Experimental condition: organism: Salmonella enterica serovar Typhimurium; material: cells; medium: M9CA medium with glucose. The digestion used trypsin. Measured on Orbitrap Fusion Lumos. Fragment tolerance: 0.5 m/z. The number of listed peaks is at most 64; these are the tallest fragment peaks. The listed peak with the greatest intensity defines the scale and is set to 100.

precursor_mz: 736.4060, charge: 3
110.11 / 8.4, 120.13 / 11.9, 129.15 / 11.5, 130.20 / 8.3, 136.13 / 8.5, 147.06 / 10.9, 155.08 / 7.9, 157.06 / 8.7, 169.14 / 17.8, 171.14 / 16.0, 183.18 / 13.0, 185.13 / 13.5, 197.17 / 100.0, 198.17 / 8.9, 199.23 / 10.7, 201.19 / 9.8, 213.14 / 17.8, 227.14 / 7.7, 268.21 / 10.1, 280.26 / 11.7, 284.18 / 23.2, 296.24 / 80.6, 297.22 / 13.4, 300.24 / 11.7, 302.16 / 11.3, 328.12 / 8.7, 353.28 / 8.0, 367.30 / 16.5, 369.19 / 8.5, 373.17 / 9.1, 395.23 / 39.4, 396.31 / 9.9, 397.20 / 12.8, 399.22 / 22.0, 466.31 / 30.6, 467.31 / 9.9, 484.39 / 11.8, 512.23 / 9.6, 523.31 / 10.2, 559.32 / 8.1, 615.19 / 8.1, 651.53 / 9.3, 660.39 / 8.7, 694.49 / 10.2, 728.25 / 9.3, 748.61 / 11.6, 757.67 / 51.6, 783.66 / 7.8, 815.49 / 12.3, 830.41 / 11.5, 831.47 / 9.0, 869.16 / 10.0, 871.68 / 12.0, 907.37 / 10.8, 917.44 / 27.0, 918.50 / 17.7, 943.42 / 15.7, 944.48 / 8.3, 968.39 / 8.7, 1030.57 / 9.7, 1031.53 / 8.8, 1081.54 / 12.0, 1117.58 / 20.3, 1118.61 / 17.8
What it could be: {"(+26.02)-LGVVALDPDALSISGLHNYVK": "90%"}
Mass error: -1.6 ppm
Bonds covered: 13 of 20
Ions assigned: {"imm. H": 110.11, "y1-H2O": 129.15, "imm. Y": 136.13, "y1": 147.06, "a2": 169.14, "b2": 197.17, "a3": 268.21, "b3": 296.24, "b4": 395.23, "b4 M+1": 396.31, "b5": 466.31, "b5 M+1": 467.31, "y4": 523.31, "y10^2": 559.32, "y12^2": 651.53, "y5": 660.39, "b7": 694.49, "y14^2": 757.67, "y7": 830.41, "y16^2": 871.68, "y8": 917.44, "y8 M+1": 918.50, "y9": 1030.57, "y10": 1117.58, "y10 M+1": 1118.61}